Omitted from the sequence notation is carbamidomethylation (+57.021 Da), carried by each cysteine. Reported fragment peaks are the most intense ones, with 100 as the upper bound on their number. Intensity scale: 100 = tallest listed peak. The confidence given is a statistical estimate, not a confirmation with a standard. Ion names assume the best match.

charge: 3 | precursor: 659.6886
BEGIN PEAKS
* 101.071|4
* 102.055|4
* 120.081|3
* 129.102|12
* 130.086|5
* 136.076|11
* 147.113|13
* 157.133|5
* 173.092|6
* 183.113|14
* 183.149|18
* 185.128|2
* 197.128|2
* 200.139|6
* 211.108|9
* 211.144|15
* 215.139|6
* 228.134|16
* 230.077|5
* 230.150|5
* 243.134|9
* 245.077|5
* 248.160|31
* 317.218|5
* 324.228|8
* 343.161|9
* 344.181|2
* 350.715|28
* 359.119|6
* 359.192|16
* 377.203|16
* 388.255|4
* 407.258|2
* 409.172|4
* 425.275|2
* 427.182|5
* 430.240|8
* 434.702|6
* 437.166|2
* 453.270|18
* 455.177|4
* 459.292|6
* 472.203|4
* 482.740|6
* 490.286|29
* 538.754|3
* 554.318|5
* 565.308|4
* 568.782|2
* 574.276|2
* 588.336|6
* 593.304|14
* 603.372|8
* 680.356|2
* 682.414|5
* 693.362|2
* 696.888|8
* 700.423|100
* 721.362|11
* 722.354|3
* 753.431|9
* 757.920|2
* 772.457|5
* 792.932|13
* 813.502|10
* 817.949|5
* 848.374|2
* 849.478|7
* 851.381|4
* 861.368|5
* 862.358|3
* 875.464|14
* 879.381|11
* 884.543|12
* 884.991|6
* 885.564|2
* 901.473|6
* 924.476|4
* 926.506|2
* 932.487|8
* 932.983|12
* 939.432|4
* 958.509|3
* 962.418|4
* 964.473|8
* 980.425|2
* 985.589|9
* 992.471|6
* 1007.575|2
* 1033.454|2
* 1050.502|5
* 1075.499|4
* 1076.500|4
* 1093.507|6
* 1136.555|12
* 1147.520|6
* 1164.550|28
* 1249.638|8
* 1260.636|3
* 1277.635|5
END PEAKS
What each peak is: no assignments
Match: none found

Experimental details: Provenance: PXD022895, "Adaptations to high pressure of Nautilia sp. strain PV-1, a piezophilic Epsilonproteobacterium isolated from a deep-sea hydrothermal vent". Sample origin: Nautilia sp. PV-1. Proteins were cut into peptides with trypsin. Note that the instrument was Q Exactive HF.